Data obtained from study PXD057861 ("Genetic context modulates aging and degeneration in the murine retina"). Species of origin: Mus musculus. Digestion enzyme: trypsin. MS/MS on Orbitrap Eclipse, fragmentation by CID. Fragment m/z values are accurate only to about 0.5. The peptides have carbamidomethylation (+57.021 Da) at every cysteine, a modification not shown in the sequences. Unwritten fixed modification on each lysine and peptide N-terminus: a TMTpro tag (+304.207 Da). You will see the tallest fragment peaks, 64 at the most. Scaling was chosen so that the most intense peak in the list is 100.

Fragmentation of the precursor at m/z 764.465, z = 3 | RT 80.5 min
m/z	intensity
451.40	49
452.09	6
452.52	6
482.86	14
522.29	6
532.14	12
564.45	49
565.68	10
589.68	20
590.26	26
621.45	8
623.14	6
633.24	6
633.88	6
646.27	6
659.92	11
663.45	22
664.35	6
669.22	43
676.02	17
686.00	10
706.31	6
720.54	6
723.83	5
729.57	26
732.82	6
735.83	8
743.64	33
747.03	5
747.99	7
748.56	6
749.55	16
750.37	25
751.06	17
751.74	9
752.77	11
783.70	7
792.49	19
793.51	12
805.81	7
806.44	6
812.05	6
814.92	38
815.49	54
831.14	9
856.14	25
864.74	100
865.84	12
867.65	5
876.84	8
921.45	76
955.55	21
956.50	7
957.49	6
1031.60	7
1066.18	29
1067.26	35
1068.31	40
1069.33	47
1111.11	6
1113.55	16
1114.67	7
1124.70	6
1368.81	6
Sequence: KQVVDSAYEVIK (99%)
Modified residues: only the fixed ones
Molecular formula: C86[13C]21H178N18[15N]6O29
Explained intensity: 45%
Source protein: L-lactate dehydrogenase A chain (Ldha, P06151)
Protein's organism: Mus musculus
Order taken from the database: K1-V3, V4-D5
What each peak is:
451.40	49	y1+
452.09	6	?
452.52	6	?
482.86	14	b3++
522.29	6	?
532.14	12	?
564.45	49	y2+
565.68	10	?
589.68	20	?
590.26	26	?
621.45	8	?
623.14	6	?
633.24	6	?
633.88	6	b6++
646.27	6	?
659.92	11	b7-H2O++
663.45	22	y3+
664.35	6	?
669.22	43	b7++
676.02	17	?
686.00	10	?
706.31	6	?
720.54	6	?
723.83	5	?
729.57	26	?
732.82	6	?
735.83	8	?
743.64	33	?
747.03	5	?
747.99	7	?
748.56	6	?
749.55	16	?
750.37	25	b8++
751.06	17	?
751.74	9	?
752.77	11	?
783.70	7	?
792.49	19	y4+
793.51	12	y4+ 13C
805.81	7	?
806.44	6	?
812.05	6	?
814.92	38	b9++
815.49	54	?
831.14	9	?
856.14	25	?
864.74	100	b10++
865.84	12	?
867.65	5	?
876.84	8	?
921.45	76	b11++
955.55	21	y5+
956.50	7	y5+ 13C
957.49	6	?
1031.60	7	?
1066.18	29	?
1067.26	35	?
1068.31	40	?
1069.33	47	?
1111.11	6	?
1113.55	16	y7+
1114.67	7	y7+ 13C
1124.70	6	?
1368.81	6	?